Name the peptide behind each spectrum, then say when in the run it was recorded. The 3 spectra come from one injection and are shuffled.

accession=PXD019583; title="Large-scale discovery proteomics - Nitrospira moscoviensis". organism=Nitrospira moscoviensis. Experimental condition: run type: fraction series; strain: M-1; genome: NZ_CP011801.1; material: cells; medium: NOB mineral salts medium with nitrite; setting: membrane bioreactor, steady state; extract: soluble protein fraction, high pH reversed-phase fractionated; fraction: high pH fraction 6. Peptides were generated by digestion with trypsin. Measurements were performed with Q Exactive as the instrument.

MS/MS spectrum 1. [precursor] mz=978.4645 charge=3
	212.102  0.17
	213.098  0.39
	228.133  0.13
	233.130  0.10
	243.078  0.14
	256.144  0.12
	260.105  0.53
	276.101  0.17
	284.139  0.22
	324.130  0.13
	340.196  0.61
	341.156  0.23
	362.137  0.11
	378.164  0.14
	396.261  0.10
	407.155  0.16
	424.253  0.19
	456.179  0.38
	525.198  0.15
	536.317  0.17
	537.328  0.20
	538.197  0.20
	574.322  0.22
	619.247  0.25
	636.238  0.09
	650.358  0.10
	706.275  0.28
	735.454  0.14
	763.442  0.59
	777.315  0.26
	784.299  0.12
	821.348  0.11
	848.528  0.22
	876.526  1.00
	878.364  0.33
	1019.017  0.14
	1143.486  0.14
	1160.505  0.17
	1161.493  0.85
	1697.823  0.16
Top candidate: MQYDVM[+15.9949]IPGGKPVGGLIPWTASYN[+0.9840]QGH
Confidence in the match: probable
Runners-up: none found
Annotated peaks:
213.098  y2
341.156  y3
456.179  y4
619.247  y5
706.275  y6
777.315  y7
878.364  y8
1161.493  y10
1697.823  y16
1019.017  y20++
260.105  b2
538.197  b4
784.299  b6
324.130  y3-NH3
1143.486  y10-H2O
243.078  b2-NH3
212.102  internal PGG
228.133  internal GGL
256.144  internal PW-CO
284.139  internal PW
340.196  internal PGGK
362.137  internal DVM[+15.9949]
378.164  internal YDV
407.155  internal QYD
424.253  internal PVGGL
525.198  internal YDVM[+15.9949]
536.317  internal PGGKPV
Retention time: 93.3 min

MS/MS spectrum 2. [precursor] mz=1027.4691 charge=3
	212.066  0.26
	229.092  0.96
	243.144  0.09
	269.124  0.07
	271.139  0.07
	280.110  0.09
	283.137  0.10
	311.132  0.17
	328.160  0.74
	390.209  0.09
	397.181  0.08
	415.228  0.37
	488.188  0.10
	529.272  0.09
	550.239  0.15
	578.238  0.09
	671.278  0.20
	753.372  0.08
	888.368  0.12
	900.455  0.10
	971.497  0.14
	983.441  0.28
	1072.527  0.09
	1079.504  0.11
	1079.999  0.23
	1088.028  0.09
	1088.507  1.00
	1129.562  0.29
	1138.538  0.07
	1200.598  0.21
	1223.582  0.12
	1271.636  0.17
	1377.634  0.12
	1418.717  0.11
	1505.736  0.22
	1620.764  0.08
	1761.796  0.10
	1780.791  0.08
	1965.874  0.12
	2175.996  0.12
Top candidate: NNVC[+57.0215]FGGGVPIGGAC[+57.0215]N[+0.9840]SFAAGTATNRNPGNK
Confidence in the match: secure
Runners-up: none found
Annotated peaks:
415.228  y4
529.272  y5
900.455  y8
971.497  y9
1129.562  y11
1200.598  y12
1271.636  y13
1418.717  y14
1505.736  y15
753.372  y15++
1620.764  y16
1780.791  y17
1965.874  y20
983.441  y20++
2175.996  y22
1088.507  y22++
1223.582  y26++
229.092  b2
328.160  b3
488.188  b4
243.144  y2-H2O
1079.504  y22-H2O++
1079.999  y22-NH3++
212.066  b2-NH3
311.132  b3-NH3
888.368  b9-NH3
269.124  internal NPG
271.139  internal GGGV
Retention time: 63.0 min

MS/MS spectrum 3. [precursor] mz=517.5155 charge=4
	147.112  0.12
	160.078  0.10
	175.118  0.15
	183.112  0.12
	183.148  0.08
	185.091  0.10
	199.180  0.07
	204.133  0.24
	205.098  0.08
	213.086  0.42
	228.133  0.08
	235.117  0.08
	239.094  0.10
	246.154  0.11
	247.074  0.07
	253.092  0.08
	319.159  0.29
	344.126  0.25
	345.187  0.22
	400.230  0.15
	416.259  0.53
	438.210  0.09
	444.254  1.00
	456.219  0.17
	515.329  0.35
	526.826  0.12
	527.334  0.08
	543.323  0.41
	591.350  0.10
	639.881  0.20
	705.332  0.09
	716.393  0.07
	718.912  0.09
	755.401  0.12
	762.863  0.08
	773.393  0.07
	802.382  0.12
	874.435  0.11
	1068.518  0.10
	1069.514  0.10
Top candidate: RSTVVPDMIGHTFAVHN[+0.9840]GK
Confidence in the match: secure
Runners-up: none found
Annotated peaks:
147.112  y1
204.133  y2
319.159  y3
456.219  y4
773.393  y7
874.435  y8
1068.518  y10
762.863  y14++
345.187  b3
444.254  b4
543.323  b5
755.401  b7
438.210  y4-H2O
705.332  y13-H2O++
416.259  a4
515.329  a5
185.091  internal PD-CO
213.086  internal PD
247.074  internal DM
253.092  internal HN[+0.9840]
344.126  internal PDM
1069.514  y10 isotope
Retention time: 50.7 min